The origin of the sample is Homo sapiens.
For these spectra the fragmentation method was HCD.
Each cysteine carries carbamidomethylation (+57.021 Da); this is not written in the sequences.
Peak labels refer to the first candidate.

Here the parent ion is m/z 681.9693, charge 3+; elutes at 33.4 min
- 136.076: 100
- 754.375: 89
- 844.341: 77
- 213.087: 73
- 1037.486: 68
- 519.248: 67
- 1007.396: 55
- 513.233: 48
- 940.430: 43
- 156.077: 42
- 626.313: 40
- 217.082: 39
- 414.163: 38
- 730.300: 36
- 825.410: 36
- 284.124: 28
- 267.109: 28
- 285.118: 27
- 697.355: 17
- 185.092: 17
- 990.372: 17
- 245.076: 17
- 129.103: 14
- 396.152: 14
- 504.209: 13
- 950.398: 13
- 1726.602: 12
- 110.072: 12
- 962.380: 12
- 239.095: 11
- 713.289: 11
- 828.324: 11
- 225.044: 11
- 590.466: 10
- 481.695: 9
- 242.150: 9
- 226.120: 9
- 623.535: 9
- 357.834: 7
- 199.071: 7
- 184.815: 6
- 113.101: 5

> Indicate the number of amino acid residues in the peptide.
The peptide has 18 residues.

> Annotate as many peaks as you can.
156.08 [y1 +H] | 285.12 [y2 +E] | 414.16 [y3 +E] | 513.23 [y4 +V] | 626.31 [y5 +L] | 697.36 [y6 +A] | 754.38 [y7 +G] | 825.41 [y8 +A] | 940.43 [y9 +D] | 1037.49 [y10 +P] | 519.25 [y10^2] | 245.08 [b2 +DE] | 730.30 [b6] | 844.34 [b7 +N] | 1007.40 [b8 +Y] | 504.21 [b8^2] | 267.11 [y2-H2O] | 396.15 [y3-H2O] | 990.37 [b8-NH3] | 217.08 [a2] | 185.09 [internal PD-CO] | 213.09 [internal PD] | 242.15 [internal GAL] | 284.12 [internal PDA] | 110.07 [immonium H] | 136.08 [immonium Y]

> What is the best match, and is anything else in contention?
DENNKENYPDAGALVEEH
Reliability: 99%
Runners-up: none